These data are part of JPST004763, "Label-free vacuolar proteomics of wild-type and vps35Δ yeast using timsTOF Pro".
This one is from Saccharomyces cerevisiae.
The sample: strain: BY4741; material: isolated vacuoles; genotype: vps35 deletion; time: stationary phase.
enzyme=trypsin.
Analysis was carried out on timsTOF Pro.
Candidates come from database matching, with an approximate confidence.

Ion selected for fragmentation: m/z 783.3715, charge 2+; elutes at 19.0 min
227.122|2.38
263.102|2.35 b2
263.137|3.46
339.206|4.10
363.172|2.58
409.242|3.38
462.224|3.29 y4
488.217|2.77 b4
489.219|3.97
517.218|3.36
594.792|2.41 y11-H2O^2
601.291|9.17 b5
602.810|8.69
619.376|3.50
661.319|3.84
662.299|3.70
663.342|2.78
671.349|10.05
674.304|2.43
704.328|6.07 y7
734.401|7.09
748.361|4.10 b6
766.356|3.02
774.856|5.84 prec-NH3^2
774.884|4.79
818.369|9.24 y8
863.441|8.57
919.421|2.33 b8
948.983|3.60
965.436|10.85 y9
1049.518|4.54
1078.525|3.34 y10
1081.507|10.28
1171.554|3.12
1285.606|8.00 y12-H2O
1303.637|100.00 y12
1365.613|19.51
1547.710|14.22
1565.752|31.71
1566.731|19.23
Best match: DFPQLFNGGQATDR (99%)
Modified residues: none; Molecular formula: C68H100N20O23; Theoretical neutral mass: 1564.7270 Da; Precursor mass error: +0.9 ppm; Bond coverage: 7 of 13; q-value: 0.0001; Source protein: Dolichyl-diphosphooligosaccharide--protein glycosyltransferase subunit STT3 (STT3, P39007); Position in protein: 636-649; Species: Saccharomyces cerevisiae; Residues the ladder does not order: D1-F2, P3-Q4, G9-Q10, A11-R14